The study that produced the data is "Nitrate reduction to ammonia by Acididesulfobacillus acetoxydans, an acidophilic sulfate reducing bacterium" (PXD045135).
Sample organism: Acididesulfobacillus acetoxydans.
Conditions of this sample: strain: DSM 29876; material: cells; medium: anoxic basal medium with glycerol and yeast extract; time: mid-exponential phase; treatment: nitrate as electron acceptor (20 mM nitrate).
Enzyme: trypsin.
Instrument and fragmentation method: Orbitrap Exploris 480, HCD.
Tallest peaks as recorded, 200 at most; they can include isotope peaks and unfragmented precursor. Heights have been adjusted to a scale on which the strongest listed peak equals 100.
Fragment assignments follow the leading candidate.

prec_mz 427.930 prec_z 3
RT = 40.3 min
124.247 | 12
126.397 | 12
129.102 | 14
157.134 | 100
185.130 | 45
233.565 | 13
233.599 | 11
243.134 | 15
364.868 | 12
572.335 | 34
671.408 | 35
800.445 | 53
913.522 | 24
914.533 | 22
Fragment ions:
y4	572.335
y5	671.408
y6	800.445
y7	913.522
b2	185.130
a2	157.134
int. LE	243.134
y7 M+1	914.533
Best match: ALALLEVFHLR [very strong]
Mods: none; Calculated monoisotopic mass: 1280.7605 Da; Explained intensity: 81%; Protein: ABC transporter (DEACI_0432, A0A8S0VVM5); Protein positions: 131-141; Protein's organism: Acididesulfobacillus acetoxydans; Residues whose order the peaks leave open: A1-L2, A3-L4, F8-R11